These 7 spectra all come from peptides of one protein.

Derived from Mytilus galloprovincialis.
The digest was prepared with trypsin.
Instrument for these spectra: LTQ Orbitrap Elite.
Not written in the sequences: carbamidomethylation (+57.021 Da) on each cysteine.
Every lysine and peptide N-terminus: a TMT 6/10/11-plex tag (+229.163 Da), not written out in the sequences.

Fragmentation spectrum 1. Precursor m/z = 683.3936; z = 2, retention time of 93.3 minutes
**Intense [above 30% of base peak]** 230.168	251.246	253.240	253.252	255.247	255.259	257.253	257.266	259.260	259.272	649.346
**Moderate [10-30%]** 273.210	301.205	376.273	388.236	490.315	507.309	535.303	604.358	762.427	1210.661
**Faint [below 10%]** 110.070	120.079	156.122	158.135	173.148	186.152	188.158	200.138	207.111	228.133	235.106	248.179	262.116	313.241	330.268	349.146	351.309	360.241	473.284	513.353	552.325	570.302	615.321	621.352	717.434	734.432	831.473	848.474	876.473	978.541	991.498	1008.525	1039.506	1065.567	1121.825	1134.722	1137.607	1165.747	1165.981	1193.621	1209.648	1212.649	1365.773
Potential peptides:
1. ASFNINNK, 0.99
Interpreted peaks: 230.17 [intact tag]; 649.35 [b4]; 301.21 [b1]; 604.36 [y3]; 388.24 [b2]; 535.30 [b3]; 273.21 [a1]; 376.27 [y1]; 762.43 [b5]; 507.31 [a3]; 490.32 [y2]; 734.43 [a5]; 621.35 [a4]; 876.47 [b6]; 360.24 [a2]; 1365.77 [p]; 717.43 [y4]; 848.47 [a6]; 120.08 [imm. F]; 473.28 [y2-NH3]; 978.54 [y6]

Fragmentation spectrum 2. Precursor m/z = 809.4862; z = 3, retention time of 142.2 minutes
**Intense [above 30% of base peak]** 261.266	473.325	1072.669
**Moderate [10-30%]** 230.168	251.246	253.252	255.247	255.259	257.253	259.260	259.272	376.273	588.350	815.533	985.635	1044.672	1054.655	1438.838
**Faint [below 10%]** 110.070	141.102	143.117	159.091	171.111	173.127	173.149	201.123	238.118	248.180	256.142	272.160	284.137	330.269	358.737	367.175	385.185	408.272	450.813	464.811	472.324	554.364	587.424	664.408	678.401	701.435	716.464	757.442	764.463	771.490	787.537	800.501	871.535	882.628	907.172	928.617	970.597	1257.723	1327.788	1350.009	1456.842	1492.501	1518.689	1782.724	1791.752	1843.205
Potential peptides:
1. KEVIGSPWTVAVIDPK, 0.99
Interpreted peaks: 473.33 [y2]; 1072.67 [b6]; 230.17 [intact tag]; 985.64 [b5]; 1044.67 [a6]; 1438.84 [b9-H2O]; 376.27 [y1]; 815.53 [b3]; 1054.66 [b6-H2O]; 588.35 [y3]; 928.62 [b4]; 1456.84 [b9]; 284.14 [internal PW]; 716.46 [b2]; 256.14 [internal PW-CO]; 701.44 [y4]; 871.54 [y6]; 587.42 [b1]; 272.16 [internal TVA]; 171.11 [internal IG]; 159.09 [imm. W]; 408.27 [b3++]; 385.19 [internal PWT]; 201.12 [internal TV]; 358.74 [b2++]; 464.81 [b4++]; 800.50 [y5]; 143.12 [internal IG-CO]; 367.18 [internal PWT-H2O]; 173.13 [internal TV-CO]; 970.60 [y7]; 787.54 [a3]; 1257.72 [y9]; 678.40 [b8++]

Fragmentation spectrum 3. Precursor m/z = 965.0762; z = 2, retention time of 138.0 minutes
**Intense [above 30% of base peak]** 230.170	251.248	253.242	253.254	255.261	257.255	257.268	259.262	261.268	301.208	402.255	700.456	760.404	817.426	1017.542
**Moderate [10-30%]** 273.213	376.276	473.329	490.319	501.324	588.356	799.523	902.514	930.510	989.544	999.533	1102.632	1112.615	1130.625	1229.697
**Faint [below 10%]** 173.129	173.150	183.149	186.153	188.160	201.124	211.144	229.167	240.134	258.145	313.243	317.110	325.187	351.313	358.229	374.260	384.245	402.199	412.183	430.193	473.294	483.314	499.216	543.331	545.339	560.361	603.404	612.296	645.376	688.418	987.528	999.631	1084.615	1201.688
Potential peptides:
1. ATVSGDGLSLVPLNK, 0.99
Interpreted peaks: 230.17 [intact tag]; 700.46 [y4]; 1017.54 [b9]; 760.40 [b6]; 402.26 [b2]; 817.43 [b7]; 301.21 [b1]; 1130.63 [b10]; 930.51 [b8]; 501.32 [b3]; 999.53 [b9-H2O]; 490.32 [y2]; 376.28 [y1]; 273.21 [a1]; 1229.70 [b11]; 588.36 [b4]; 1102.63 [a10]; 902.51 [a8]; 799.52 [y5]; 473.33 [a3]; 1112.62 [b10-H2O]; 989.54 [a9]; 374.26 [a2]; 603.40 [y3]; 645.38 [b5]; 325.19 [internal PLN]; 173.13 [internal TV-CO]; 999.63 [y7]; 183.15 [internal PL-CO]; 384.25 [b2-H2O]; 483.31 [b3-H2O]; 201.12 [internal TV]; 211.14 [internal PL]; 473.29 [y2-NH3]; 258.15 [internal GLS]; 240.13 [internal GLS-H2O]; 560.36 [a4]; 317.11 [internal SGDG]

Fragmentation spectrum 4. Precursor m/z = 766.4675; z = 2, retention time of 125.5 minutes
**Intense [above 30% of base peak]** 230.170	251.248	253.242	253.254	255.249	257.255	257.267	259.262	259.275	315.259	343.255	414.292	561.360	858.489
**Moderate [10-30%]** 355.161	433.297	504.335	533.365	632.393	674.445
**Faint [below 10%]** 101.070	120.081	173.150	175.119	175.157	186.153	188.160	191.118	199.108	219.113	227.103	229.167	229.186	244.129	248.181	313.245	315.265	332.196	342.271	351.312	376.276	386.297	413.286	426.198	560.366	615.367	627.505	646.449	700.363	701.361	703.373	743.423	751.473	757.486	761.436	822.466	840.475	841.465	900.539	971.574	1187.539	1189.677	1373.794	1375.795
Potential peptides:
1. IAFIPEQAGK, 0.99
Interpreted peaks: 230.17 [intact tag]; 561.36 [b3]; 414.29 [b2]; 858.49 [y6]; 343.26 [b1]; 315.26 [a1]; 533.37 [a3]; 674.45 [b4]; 433.30 [y2]; 504.34 [y3]; 632.39 [y4]; 355.16 [internal PEQ]; 646.45 [a4]; 376.28 [y1]; 386.30 [a2]; 227.10 [internal PE]; 971.57 [y7]; 761.44 [y5]; 615.37 [y4-NH3]; 199.11 [internal PE-CO]; 1189.68 [y9]; 191.12 [internal AF-CO]; 219.11 [internal AF]; 120.08 [imm. F]; 426.20 [internal PEQA]; 840.48 [y6-H2O]; 743.42 [y5-H2O]; 332.20 [internal AFI]; 841.47 [y6-NH3]; 101.07 [imm. Q]; 900.54 [b6]

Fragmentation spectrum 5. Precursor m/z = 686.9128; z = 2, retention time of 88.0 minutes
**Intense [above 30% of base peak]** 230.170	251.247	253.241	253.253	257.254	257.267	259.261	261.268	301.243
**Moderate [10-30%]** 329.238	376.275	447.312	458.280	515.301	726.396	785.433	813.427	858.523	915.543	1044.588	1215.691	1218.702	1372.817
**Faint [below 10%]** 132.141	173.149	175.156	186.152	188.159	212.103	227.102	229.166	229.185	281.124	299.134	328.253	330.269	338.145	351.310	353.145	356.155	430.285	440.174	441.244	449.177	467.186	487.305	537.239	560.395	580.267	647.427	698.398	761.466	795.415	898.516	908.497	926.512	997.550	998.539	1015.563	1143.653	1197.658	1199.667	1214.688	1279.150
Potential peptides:
1. VEGPNSIAK, 0.99
Interpreted peaks: 230.17 [intact tag]; 301.24 [a1]; 458.28 [b2]; 329.24 [b1]; 447.31 [y2]; 376.28 [y1]; 813.43 [b6]; 1372.82 [p]; 515.30 [b3]; 915.54 [y7]; 726.40 [b5]; 1044.59 [y8]; 858.52 [y6]; 785.43 [a6]; 898.52 [y7-NH3]; 430.29 [a2]; 647.43 [y4]; 560.40 [y3]; 997.55 [b8]; 926.51 [b7]; 299.13 [internal PNS]; 795.42 [b6-H2O]; 698.40 [a5]; 761.47 [y5]; 356.16 [internal GPNS]; 281.12 [internal PNS-H2O]; 487.31 [a3]; 908.50 [b7-H2O]

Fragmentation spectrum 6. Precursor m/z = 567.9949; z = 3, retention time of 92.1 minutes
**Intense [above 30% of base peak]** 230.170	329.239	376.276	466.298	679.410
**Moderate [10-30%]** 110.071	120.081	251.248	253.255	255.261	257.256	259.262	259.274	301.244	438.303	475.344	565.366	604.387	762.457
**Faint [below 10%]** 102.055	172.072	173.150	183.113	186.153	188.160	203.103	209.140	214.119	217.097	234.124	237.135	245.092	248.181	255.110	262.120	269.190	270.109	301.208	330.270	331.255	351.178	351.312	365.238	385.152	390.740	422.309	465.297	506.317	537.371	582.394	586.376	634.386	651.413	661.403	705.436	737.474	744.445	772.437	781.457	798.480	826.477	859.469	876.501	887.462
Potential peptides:
1. VHVNFNGTEVK, 0.99
Interpreted peaks: 466.30 [b2]; 376.28 [y1]; 329.24 [b1]; 679.41 [b4]; 230.17 [intact tag]; 475.34 [y2]; 438.30 [a2]; 565.37 [b3]; 604.39 [y3]; 120.08 [imm. F]; 301.24 [a1]; 110.07 [imm. H]; 762.46 [y5]; 651.41 [a4]; 705.44 [y4]; 234.12 [internal NF-CO]; 586.38 [y3-H2O]; 537.37 [a3]; 826.48 [b5]; 876.50 [y6]; 214.12 [internal VN]; 209.14 [internal HV-CO]; 744.45 [y5-H2O]; 798.48 [a5]; 102.06 [imm. E]; 351.18 [internal HVN]; 262.12 [internal NF]; 661.40 [b4-H2O]; 859.47 [y6-NH3]; 172.07 [internal NG]; 237.14 [internal HV]

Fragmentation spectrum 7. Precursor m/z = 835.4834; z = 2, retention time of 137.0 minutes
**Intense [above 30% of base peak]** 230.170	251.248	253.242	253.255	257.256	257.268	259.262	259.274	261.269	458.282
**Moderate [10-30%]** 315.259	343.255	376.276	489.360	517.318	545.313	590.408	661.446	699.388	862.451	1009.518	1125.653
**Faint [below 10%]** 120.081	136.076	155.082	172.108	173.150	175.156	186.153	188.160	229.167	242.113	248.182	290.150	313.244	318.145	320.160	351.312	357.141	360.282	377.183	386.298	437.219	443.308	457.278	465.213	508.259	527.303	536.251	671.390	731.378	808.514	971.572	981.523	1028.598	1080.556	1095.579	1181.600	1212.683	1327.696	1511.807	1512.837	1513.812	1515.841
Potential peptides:
1. IDSPGYFATLK, 0.99
Interpreted peaks: 230.17 [intact tag]; 458.28 [b2]; 315.26 [a1]; 376.28 [y1]; 545.31 [b3]; 862.45 [b6]; 699.39 [b5]; 343.26 [b1]; 489.36 [y2]; 661.45 [y4]; 517.32 [a3]; 590.41 [y3]; 1125.65 [y8]; 1009.52 [b7]; 808.51 [y5]; 318.15 [internal PGY]; 1080.56 [b8]; 981.52 [a7]; 136.08 [imm. Y]; 120.08 [imm. F]; 1181.60 [b9]; 465.21 [internal PGYF]; 1212.68 [y9]; 536.25 [internal PGYFA]; 1028.60 [y7]; 357.14 [internal DSPG]; 242.11 [internal SPG]; 527.30 [b3-H2O]; 671.39 [a5]; 320.16 [internal FAT]; 971.57 [y6]

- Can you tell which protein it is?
  Filamin (MGAL_10B000650, A0A8B6DL76).